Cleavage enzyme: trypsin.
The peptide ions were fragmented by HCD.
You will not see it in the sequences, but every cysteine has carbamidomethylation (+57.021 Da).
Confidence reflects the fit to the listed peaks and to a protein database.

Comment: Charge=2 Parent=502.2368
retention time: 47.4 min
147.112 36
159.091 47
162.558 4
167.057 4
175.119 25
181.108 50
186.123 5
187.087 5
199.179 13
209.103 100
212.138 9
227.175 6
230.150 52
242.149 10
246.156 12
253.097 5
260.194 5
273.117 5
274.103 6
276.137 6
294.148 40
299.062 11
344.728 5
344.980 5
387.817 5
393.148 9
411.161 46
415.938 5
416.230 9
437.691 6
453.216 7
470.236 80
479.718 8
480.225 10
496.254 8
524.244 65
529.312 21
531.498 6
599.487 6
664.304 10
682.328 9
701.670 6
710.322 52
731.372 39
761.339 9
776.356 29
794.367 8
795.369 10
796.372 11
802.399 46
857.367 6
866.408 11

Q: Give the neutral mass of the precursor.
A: By the relation M = (m/z − 1.00728) × 2, M is 1002.459 Da.

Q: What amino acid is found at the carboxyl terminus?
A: Residue: lysine (K).

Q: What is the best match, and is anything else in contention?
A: HASDLWM[Oxidation]K, probability 99%

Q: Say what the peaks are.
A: 147.112 y_1, 159.091 imm W, 181.108 a_2, 209.103 b_2, 230.150 y_2-CH4SO, 274.103 int ASD, 276.137 y_2-H2O, 294.148 y_2, 393.148 b_4-H2O, 411.161 b_4, 416.230 y_3-CH4SO, 470.236 p-CH4SO++, 480.225 y_3, 496.254 a_5, 524.244 b_5, 529.312 y_4-CH4SO, 682.328 a_6, 710.322 b_6, 731.372 y_6-CH4SO, 795.369 y_6, 857.367 b_7, 866.408 y_7

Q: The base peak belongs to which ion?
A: At m/z 209.103: b_2, corresponding to the first 2 residues (HA), charge 1+.